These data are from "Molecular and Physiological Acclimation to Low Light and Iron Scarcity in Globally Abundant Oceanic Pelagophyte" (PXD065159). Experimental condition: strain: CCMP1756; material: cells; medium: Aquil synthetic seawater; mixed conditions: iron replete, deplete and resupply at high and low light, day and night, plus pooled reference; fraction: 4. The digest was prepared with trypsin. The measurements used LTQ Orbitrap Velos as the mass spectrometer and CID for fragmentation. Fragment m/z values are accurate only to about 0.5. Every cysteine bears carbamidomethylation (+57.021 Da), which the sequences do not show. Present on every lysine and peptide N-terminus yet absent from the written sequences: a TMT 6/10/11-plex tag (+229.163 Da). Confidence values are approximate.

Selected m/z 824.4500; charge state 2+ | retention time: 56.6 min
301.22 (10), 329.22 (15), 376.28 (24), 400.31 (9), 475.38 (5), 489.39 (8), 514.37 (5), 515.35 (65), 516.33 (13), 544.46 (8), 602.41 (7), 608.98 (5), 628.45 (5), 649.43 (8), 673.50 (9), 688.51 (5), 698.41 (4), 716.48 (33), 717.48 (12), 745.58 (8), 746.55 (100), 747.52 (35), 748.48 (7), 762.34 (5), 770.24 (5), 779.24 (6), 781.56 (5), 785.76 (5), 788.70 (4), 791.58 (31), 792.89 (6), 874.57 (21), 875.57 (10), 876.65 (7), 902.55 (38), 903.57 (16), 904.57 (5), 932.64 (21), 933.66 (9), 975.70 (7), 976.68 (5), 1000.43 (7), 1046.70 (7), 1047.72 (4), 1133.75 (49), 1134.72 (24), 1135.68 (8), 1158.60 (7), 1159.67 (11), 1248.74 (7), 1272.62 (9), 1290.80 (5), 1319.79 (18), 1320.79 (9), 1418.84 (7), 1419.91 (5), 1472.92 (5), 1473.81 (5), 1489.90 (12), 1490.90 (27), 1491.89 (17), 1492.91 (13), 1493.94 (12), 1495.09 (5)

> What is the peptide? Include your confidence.
VADSNWPCLK
Conf.: 0.99

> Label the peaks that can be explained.
376.28: y1 +K; 489.39: y2 +L; 649.43: y3 +C; 746.55: y4 +P; 932.64: y5 +W; 1046.70: y6 +N; 1133.75: y7 +S; 1248.74: y8 +D; 1319.79: y9 +A; 329.22: b1 +V; 400.31: b2 +A; 515.35: b3 +D; 602.41: b4 +S; 716.48: b5 +N; 902.55: b6 +W; 1159.67: b8 +PC; 1272.62: b9 +L; 698.41: b5-H2O; 301.22: a1; 688.51: a5; 874.57: a6; 516.33: b3 iso1; 717.48: b5 iso1; 747.52: y4 iso1; 903.57: b6 iso1; 933.66: y5 iso1; 1047.72: y6 iso1; 1134.72: y7 iso1; 1320.79: y9 iso1